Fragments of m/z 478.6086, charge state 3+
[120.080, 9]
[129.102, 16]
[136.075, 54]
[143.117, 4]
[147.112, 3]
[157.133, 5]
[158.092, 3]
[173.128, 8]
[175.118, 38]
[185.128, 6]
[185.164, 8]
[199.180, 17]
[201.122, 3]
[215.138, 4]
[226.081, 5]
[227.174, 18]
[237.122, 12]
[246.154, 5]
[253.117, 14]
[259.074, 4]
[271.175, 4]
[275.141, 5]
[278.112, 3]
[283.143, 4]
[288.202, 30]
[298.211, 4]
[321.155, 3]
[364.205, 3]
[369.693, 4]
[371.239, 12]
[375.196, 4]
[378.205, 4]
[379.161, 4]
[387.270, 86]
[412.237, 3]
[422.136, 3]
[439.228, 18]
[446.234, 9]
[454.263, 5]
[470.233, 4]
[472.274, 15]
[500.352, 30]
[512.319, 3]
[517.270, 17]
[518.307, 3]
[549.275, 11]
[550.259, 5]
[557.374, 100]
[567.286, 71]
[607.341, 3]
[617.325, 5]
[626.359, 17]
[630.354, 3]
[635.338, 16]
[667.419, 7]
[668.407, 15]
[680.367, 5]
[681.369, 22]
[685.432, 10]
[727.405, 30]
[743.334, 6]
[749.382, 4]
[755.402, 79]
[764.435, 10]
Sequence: KIETYNQGLVIR
Posterior probability: 99%
Other possibilities: none in contention
Calculated mass: 1432.8038 Da; Precursor mass error: +0.1 ppm; Bond coverage: 8 of 11; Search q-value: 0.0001; Measured neutral mass: 1432.804 Da; Order taken from the database: K1-T4
Fragment matches: Y immonium at 136.075; y(1)-NH3 at 158.092; y(1) at 175.118; y(2)-NH3 at 271.175; internal-YN at 278.112; y(2) at 288.202; b(6)^2 at 375.196; internal-TYN at 379.161; y(3) at 387.270; b(4)-H2O at 454.263; b(4) at 472.274; y(4) at 500.352; y(5) at 557.374; a(5) at 607.341; b(5)-H2O at 617.325; b(11)^2 at 630.354; b(5) at 635.338; y(6)-NH3 at 668.407; y(6) at 685.432; b(6) at 749.382

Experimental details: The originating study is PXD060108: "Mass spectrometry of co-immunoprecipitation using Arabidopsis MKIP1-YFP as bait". The sample analysed here came from Arabidopsis thaliana. Sample conditions: strain: Col-0; extract: anti-YFP co-immunoprecipitate. The sample was digested using trypsin. Spectrometer: Q Exactive. Fragment peaks have been charge-reduced to 1+ wherever their charge could be determined.